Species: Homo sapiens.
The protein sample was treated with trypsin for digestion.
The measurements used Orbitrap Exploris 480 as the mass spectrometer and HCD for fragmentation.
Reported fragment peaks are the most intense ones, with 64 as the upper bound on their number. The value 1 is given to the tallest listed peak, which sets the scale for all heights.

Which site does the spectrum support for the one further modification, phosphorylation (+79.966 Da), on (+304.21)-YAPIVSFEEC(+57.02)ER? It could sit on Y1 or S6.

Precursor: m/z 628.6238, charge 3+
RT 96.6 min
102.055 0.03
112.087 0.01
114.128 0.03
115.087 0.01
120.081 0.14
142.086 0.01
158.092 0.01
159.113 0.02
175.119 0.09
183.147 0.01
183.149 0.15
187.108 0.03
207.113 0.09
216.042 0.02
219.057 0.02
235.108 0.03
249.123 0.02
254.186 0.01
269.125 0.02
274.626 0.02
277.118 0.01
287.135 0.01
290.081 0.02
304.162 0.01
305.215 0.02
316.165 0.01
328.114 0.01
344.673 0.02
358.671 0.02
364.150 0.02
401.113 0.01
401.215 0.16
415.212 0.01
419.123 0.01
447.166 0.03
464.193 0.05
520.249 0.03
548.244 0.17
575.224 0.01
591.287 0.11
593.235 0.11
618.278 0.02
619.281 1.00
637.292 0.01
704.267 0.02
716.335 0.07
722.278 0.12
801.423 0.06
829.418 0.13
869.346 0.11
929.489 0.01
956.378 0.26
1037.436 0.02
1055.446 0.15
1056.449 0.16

The fragment evidence, b1 at 548.244, b2 at 619.281 and y7 at 956.378, agrees with Y1 but not with S6. The modification is on Y1: (+304.21)-Y(+79.97)APIVSFEEC(+57.02)ER.

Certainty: 99%
Explained peaks: E immonium (102.055), R-NH3 immonium (112.087), F immonium (120.081), y1-NH3 (158.092), internal-VS-CO (159.113), y1 (175.119), internal-VS (187.108), internal-SF-CO (207.113), Y(ph) immonium (216.042), internal-SF (235.108), internal-FE-CO (249.123), internal-FE (277.118), y2-NH3 (287.135), internal-EC(+57.02) (290.081), y2 (304.162), whole tag (305.215), internal-SFE (364.150), internal-EEC(+57.02)-H2O (401.113), internal-EEC(+57.02) (419.123), y3-NH3 (447.166), y3 (464.193), a1 (520.249), b1 (548.244), y4-H2O (575.224), a2 (591.287), y4 (593.235), b2 (619.281), y5-H2O (704.267), b3 (716.335), y5 (722.278), a4 (801.423), b4 (829.418), y6 (869.346), y7 (956.378), y8-H2O (1037.436), y8 (1055.446), y8 isotope (1056.449)